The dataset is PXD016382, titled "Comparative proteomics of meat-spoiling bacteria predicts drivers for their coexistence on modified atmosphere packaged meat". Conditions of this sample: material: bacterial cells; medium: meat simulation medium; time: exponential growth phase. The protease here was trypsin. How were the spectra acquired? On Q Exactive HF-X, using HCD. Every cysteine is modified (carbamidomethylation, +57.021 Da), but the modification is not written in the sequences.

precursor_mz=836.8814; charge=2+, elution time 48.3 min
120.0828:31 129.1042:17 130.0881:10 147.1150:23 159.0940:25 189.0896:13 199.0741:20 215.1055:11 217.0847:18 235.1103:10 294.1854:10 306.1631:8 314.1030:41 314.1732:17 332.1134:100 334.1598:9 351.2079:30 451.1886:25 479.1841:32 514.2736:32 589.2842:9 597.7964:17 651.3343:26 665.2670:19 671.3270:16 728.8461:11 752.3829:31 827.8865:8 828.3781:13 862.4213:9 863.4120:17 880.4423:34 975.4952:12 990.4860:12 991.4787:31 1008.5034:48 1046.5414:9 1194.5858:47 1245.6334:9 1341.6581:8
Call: DTDFWQQTHYGFK 0.90
Calculated mass: 1671.7318 Da
Intensity explained: 91%
Cleavages seen: 11 of 12
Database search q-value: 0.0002
Order not shown by the fragments: D1-T2
Ion assignments:
120.0828 31 immonium F
129.1042 17 y1-H2O
130.0881 10 y1-NH3
147.1150 23 y1
159.0940 25 immonium W
189.0896 13 a2
199.0741 20 b2-H2O
215.1055 11 n/a
217.0847 18 b2
235.1103 10 n/a
294.1854 10 y2
306.1631 8 FW-CO internal
314.1030 41 b3-H2O
314.1732 17 n/a
332.1134 100 b3
334.1598 9 FW internal
351.2079 30 y3
451.1886 25 a4
479.1841 32 b4
514.2736 32 y4
589.2842 9 y9-NH3^2+
597.7964 17 y9^2+
651.3343 26 y5
665.2670 19 b5
671.3270 16 y10^2+
728.8461 11 y11^2+
752.3829 31 y6
827.8865 8 precursor-H2O^2+
828.3781 13 precursor-NH3^2+
862.4213 9 n/a
863.4120 17 y7-NH3
880.4423 34 y7
975.4952 12 n/a
990.4860 12 y8-H2O
991.4787 31 y8-NH3
1008.5034 48 y8
1046.5414 9 n/a
1194.5858 47 y9
1245.6334 9 n/a
1341.6581 8 y10
Likely co-fragmented peptide: DVVIAQAASTDAQINR (2+, m/z 836.45): 215.1055 = b2, 314.1732 = b3, 975.4952 = y9, 1046.5414 = y10, 1245.6334 = y12